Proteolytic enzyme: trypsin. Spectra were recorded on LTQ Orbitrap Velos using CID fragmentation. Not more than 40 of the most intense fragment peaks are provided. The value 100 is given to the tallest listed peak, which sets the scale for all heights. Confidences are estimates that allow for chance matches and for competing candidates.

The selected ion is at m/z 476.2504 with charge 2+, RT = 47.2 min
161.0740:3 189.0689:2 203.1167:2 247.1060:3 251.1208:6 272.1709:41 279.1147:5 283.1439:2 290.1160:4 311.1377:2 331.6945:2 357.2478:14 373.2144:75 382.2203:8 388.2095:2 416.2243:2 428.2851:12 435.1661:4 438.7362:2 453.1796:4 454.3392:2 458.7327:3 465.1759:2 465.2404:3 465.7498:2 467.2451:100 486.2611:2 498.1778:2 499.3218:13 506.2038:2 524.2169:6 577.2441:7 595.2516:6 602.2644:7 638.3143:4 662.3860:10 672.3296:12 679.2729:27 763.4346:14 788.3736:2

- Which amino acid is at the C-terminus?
  Lysine, symbol K.

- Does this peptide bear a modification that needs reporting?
  No, none.

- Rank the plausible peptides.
  #1 GMTYAAPLK (99%)

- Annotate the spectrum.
  161.0740 is a2, 189.0689 is b2, 290.1160 is b3, 331.6945 is y6++, 357.2478 is y3, 373.2144 is y7-H2O++, 382.2203 is y7++, 428.2851 is y4, 435.1661 is b4-H2O, 438.7362 is y8-H2O++, 453.1796 is b4, 467.2451 is p-H2O++, 499.3218 is y5, 506.2038 is b5-H2O, 524.2169 is b5, 577.2441 is b6-H2O, 595.2516 is b6, 662.3860 is y6, 763.4346 is y7